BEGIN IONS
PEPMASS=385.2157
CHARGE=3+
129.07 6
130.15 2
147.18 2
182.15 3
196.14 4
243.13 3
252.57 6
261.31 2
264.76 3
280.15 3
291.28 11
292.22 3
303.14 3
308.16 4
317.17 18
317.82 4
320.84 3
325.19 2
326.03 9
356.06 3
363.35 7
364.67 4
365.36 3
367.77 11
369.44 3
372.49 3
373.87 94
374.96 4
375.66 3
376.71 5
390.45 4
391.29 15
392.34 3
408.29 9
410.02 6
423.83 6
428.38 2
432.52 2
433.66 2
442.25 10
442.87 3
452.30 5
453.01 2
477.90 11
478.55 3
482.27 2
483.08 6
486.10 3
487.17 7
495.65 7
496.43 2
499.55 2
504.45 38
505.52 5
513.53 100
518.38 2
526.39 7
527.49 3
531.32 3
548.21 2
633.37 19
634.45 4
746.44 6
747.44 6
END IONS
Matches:
* KAAHLENVGSK (prob. 99%)
Mods: none
Calculated monoisotopic mass: 1152.6251 Da
Error: +0.1 ppm
Intensity explained: 61%
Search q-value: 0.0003
Observed mass: 1152.625 Da
Fragment ions: 147.18 (y(1)); 291.28 (y(3)); 633.37 (y(6)); 373.87 (y(7)++); 442.25 (y(8)++); 477.90 (y(9)++); 513.53 (y(10)++); 408.29 (b(4)); 326.03 (b(6)++); 182.15 (b(2)-H2O); 391.29 (b(4)-NH3); 504.45 (b(10)++ or y(5)); 392.34 (b(4)-NH3 isotope); 634.45 (y(6) isotope)

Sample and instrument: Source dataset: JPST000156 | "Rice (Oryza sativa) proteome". The sample derives from Oryza sativa. Experimental condition: material: undifferentiated cultured cells; extract: tryptic digest. Digestion protease: trypsin. The instrument used was LTQ Orbitrap. Fragments were measured at unit resolution, so match them within 0.5 m/z.